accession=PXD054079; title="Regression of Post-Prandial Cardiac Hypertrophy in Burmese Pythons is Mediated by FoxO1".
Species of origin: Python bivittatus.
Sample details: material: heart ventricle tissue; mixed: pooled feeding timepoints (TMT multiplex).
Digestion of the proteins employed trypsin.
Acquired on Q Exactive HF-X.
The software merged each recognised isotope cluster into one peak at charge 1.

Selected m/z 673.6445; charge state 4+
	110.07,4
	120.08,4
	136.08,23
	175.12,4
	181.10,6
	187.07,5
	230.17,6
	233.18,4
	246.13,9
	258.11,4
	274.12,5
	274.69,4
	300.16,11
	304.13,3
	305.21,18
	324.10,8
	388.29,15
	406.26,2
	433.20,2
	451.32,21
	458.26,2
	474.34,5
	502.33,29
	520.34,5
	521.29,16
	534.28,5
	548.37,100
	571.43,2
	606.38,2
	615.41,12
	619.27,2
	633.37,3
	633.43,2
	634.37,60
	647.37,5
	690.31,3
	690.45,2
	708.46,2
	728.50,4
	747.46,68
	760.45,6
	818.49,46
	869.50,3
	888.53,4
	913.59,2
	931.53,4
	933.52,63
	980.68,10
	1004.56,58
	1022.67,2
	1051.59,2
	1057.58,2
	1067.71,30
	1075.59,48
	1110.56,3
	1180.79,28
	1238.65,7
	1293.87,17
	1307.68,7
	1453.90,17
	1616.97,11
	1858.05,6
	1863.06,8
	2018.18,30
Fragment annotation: 451.32 (y1 +K(tmtpro)); 548.37 (y2 +P); 274.69 (y2^2); 980.68 (y3 +K(tmtpro)); 1067.71 (y4 +S); 1180.79 (y5 +L); 1293.87 (y6 +I); 1453.90 (y7 +C(cam)); 1616.97 (y8 +Y); 406.26 (b1 +(tmtpro)-T); 521.29 (b2 +D); 634.37 (b3 +I); 747.46 (b4 +L); 818.49 (b5 +A); 933.52 (b6 +D); 1004.56 (b7 +A); 1075.59 (b8 +A); 1238.65 (b9 +Y); 1057.58 (b8-H2O); 606.38 (a3); 187.07 (int. AD); 246.13 (int. C(cam)I-CO); 258.11 (int. ADA); 274.12 (int. C(cam)I); 300.16 (int. LAD); 324.10 (int. YC(cam)); 502.33 (int. SK(tmtpro)-H2O); 520.34 (int. SK(tmtpro)); 615.41 (int. LSK(tmtpro)-H2O); 633.43 (int. LSK(tmtpro)); 136.08 (imm. Y); 305.21 (tag ion)
Peptide: (tmtpro)-TDILADAAYC(cam)ILSK(tmtpro)PK(tmtpro) (confidence 99%)
Modifications: a TMTpro tag on the N-terminus, carbamidomethylation on C10, a TMTpro tag on K14 and a TMTpro tag on K16
Precursor mass error: -0.4 ppm
Intensity explained: 82%
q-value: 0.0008
From protein: Hydroxysteroid dehydrogenase-like protein 2 (HSDL2, A0A9F2QBS9)
Position in protein: 221-236
Neutral mass: 2690.549 Da